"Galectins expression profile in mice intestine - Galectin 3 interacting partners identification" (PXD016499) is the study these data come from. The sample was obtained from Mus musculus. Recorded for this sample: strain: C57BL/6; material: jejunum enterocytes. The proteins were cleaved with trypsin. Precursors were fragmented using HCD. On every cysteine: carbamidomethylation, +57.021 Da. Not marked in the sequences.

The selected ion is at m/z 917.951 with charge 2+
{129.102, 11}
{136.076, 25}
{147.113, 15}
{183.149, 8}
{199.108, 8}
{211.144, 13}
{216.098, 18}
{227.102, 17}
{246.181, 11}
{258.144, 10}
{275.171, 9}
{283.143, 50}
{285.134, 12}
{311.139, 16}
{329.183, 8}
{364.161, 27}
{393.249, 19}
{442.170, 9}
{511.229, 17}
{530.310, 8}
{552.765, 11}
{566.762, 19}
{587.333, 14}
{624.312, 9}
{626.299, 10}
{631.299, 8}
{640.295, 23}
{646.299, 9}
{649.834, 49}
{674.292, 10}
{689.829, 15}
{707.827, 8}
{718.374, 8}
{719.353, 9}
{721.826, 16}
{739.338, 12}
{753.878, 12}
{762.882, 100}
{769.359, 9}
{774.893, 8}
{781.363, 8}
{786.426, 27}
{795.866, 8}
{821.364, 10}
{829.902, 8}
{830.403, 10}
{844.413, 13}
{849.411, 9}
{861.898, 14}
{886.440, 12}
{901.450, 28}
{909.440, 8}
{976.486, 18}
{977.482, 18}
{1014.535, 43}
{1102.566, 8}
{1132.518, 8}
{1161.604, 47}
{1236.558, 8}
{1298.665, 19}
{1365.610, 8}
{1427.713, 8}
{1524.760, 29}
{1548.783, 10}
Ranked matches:
1. FYPEHFLDAQGHFVK	99%
Modified residues: none
Formula: C89H119N21O22
Calculated mass: 1833.8839 Da
Intensity explained: 67%
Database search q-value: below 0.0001
Order taken from the database: A9-Q10
Annotation: 762.882 y13^2+, 283.143 a2, 649.834 y11^2+, 1161.604 y10, 1014.535 y9, 1524.760 y13, 901.450 y8, 786.426 y7, 364.161 int(PEH), 136.076 immonium Y, 393.249 y3, 1298.665 y11, 227.102 int(PE), 511.229 int(PEHF), 311.139 b2, 721.826 b12^2+, 147.113 y1, 587.333 y5, 844.413 y14^2+, 285.134 int(HF), 739.338 int(PEHFLD), 753.878 y13-18^2+, 246.181 y2, 129.102 y1-18, 821.364 b6, 674.292 b5, 646.299 a5, 624.312 int(PEHFL), 530.310 y4, 199.108 int(PE-28), 909.440 parent-17^2+, 1427.713 y12